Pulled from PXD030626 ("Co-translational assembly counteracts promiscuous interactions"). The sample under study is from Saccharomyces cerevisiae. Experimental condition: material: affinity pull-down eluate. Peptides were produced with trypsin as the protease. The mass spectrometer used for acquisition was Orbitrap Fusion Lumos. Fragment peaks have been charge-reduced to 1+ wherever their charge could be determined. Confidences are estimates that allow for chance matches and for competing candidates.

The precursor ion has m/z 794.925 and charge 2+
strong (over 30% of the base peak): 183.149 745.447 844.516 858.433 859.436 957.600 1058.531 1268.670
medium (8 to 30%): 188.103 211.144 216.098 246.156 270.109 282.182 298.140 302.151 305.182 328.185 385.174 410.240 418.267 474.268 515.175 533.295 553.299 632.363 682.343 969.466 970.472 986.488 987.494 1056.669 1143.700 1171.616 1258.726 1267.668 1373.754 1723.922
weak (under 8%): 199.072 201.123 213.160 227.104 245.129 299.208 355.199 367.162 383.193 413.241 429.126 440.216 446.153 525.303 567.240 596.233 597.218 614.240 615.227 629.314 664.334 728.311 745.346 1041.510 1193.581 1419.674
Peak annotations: {"a2": 188.10, "b2-NH3": 199.07, "y2-NH3": 201.12, "b2": 216.10, "y3": 305.18, "LVD internal": 328.19, "y4": 418.27, "b4-NH3": 429.13, "b4": 446.15, "b5-H2O": 515.18, "y5": 533.30, "b6-H2O": 614.24, "b6-NH3": 615.23, "y6": 632.36, "b7-NH3": 728.31, "y7": 745.45, "y8": 844.52, "y9": 957.60, "y10": 1056.67, "y11": 1143.70, "y12": 1258.73, "y13": 1373.75}
Rank 1: NTDDSVLVLVDLSAK 0.99
Modifications: none
Cleavages seen: 11 of 14
Neutral mass: 1587.835 Da